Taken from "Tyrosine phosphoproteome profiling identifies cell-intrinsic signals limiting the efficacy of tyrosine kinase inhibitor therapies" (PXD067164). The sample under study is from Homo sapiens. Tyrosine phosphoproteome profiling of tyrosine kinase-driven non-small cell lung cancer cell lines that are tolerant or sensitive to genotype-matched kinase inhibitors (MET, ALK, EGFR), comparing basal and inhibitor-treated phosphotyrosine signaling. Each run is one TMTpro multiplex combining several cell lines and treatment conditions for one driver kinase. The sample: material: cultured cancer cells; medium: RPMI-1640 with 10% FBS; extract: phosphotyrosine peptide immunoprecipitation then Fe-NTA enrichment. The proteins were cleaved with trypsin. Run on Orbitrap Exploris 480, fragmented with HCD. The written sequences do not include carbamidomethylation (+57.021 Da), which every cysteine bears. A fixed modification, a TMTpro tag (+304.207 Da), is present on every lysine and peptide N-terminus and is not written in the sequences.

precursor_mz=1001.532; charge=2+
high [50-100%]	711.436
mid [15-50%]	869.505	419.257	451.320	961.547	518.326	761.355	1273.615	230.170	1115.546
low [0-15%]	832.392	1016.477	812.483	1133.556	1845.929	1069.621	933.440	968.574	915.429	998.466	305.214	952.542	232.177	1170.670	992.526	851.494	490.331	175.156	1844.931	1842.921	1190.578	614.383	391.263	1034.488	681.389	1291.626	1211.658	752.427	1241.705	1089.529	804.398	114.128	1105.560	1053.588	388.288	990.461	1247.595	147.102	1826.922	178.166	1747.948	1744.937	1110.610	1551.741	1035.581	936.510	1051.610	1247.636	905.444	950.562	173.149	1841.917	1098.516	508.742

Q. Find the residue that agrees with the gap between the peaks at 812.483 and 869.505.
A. Observed 57.022, residue mass 57.021, matched to glycine (G).

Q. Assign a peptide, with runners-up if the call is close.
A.
- NVY(+79.97)ATTVGTPYK, probability 0.99

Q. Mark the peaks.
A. 451.320 y1; 614.383 y2; 711.436 y3; 812.483 y4; 869.505 y5; 968.574 y6; 1069.621 y7; 1170.670 y8; 1241.705 y9; 419.257 b1; 518.326 b2; 761.355 b3; 832.392 b4; 933.440 b5; 1034.488 b6; 1133.556 b7; 1190.578 b8; 1291.626 b9; 1551.741 b11; 851.494 y5-H2O; 950.562 y6-H2O; 1051.610 y7-H2O; 915.429 b5-H2O; 1016.477 b6-H2O; 1115.546 b7-H2O; 1273.615 b9-H2O; 391.263 a1; 490.331 a2; 804.398 a4; 905.444 a5; 1105.560 a7; 952.542 prec-H3PO4(2+); 992.526 prec-H2O(2+); 305.214 whole tag

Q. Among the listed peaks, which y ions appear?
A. y1, y2, y3, y4, y5, y6, y7, y8 and y9.

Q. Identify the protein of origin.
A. Golgin subfamily A member 4 (GOLGA4, Q13439), residues 2146 to 2157.

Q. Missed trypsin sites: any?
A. None were missed.

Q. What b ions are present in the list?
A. b1, b2, b3, b4, b5, b6, b7, b8, b9 and b11.